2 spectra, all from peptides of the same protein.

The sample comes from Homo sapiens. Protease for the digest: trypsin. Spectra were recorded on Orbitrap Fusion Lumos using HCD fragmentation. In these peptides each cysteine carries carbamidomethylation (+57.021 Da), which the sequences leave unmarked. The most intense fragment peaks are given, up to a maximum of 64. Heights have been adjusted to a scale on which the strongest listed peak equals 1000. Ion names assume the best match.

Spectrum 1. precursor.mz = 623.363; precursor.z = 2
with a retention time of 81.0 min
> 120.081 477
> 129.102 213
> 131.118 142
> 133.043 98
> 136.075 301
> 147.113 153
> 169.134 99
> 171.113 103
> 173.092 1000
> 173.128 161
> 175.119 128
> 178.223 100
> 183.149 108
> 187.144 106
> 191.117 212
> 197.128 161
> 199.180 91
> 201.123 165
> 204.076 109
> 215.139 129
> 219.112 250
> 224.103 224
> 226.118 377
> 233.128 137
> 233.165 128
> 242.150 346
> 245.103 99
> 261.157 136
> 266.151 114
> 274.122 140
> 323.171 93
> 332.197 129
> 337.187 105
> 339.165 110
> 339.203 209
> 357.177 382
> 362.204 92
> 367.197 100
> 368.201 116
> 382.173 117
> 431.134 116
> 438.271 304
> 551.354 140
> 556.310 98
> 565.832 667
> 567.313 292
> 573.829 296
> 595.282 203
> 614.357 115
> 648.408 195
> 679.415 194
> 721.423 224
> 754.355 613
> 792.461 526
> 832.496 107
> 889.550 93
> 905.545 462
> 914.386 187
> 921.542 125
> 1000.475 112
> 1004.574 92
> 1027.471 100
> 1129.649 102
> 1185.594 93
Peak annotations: 173.092 (y2), 357.177 (y4), 242.150 (b2), 438.271 (b4), 567.313 (y6), 339.203 (b3), 648.408 (internal-PVLQPL), 679.415 (b6), 551.354 (b5), 614.357 (precursor-H2O++), 339.165 (y4-H2O), 889.550 (b8), 1004.574 (y10)
Candidates:
- LQPVLQPLPSPG	0.99

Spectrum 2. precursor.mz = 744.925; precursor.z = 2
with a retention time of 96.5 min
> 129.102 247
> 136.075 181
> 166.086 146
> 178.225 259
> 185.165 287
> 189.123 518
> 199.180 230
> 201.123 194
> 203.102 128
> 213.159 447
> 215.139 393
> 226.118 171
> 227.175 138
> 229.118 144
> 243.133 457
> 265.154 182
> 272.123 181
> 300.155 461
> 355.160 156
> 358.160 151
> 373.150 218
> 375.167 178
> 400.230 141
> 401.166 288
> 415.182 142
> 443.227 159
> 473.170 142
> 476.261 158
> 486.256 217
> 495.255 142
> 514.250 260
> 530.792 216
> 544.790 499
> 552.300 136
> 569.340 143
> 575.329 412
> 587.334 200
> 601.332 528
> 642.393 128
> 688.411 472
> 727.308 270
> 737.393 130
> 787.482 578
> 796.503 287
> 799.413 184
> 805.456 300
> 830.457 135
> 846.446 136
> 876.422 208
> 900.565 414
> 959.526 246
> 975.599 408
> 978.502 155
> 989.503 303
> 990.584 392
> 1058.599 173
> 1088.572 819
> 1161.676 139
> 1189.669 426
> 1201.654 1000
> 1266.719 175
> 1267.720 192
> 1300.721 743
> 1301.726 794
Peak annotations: 1201.654 (b11), 1088.572 (b10), 1301.726 (b12 13C), 1300.721 (b12), 601.332 (b11++), 189.123 (y2), 544.790 (b10++), 688.411 (internal-PQHLVL), 243.133 (b2), 575.329 (internal-PQHLV), 975.599 (y9), 215.139 (a2), 989.503 (b9), 401.166 (internal-EDGV), 514.250 (b5), 486.256 (a5), 876.422 (b8), 272.123 (internal-DGV), 476.261 (internal-PQHL), 358.160 (b3), 495.255 (b9++), 415.182 (b4)
Candidates:
- IEDGVPQHLVLVLG	0.99

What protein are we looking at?
Collagen alpha-3(VI) chain (COL6A3, P12111).